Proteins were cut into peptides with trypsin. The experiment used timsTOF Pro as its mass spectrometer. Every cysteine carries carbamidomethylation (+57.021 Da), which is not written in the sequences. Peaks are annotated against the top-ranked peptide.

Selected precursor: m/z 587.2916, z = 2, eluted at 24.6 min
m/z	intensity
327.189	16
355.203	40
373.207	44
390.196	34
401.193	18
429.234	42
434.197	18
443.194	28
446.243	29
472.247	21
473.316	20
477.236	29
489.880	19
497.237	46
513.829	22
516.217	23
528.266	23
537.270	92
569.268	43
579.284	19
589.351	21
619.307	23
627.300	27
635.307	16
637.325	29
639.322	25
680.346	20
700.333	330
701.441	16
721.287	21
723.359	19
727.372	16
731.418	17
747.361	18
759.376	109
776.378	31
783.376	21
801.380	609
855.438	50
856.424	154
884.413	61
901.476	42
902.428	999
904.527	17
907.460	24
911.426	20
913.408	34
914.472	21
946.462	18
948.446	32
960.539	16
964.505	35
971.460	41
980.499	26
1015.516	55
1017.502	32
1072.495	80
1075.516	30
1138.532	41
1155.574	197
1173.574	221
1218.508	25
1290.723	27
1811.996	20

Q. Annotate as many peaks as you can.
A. 390.196 is y4, 537.270 is y5, 700.333 is y6, 801.380 is y7, 401.193 is y7^2, 902.428 is y8, 1015.516 is y9, 373.207 is b4, 637.325 is b6, 855.438 is b8, 783.376 is y7-H2O, 884.413 is y8-H2O, 528.266 is y10-NH3^2, 355.203 is b4-H2O, 619.307 is b6-H2O

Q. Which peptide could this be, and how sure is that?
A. TGITTYFADGK
Reliability: very high

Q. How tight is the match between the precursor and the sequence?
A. The calculated value is m/z 587.2930, and the resulting error is -2.3 ppm.

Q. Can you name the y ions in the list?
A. y4, y5, y6, y7, y8 and y9.

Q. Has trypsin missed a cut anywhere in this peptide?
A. No missed cleavages.